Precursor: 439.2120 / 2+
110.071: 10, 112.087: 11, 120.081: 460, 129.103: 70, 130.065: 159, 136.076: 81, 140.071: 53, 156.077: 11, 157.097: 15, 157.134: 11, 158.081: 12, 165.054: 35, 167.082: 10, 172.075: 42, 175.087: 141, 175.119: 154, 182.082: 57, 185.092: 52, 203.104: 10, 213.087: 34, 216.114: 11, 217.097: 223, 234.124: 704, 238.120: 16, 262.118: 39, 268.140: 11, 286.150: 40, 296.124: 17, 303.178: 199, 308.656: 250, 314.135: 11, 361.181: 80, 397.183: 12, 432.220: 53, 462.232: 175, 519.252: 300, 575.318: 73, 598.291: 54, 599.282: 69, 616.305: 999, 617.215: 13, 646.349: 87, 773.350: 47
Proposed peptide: NFPSEQR
Reliability: firm, 99%
Modifications: none
Elemental formula: C37H56N12O13
Monoisotopic mass: 876.4090 Da
From protein: Thioredoxin reductase, putative (AFUA_5G03540, Q4WEM5)
Residues: 276-282
Precursor neutral mass: 876.409 Da
Peptide ends: one end was not made by the enzyme
Residues whose order the peaks leave open: N1-F2
Annotated peaks:
ion	m/z
R-NH3 immonium	112.087
F immonium	120.081
int PS-CO	157.097
int PS-H2O	167.082
y1	175.119
int PS	185.092
a2	234.124
b2	262.118
y2-NH3	286.150
int PSE-H2O	296.124
y2	303.178
y5^2+	308.656
int PSE	314.135
y3	432.220
y4	519.252
y5-H2O	598.291
y5-NH3	599.282
y5	616.305

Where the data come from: The sample was digested using trypsin. Instrument of acquisition: Q Exactive.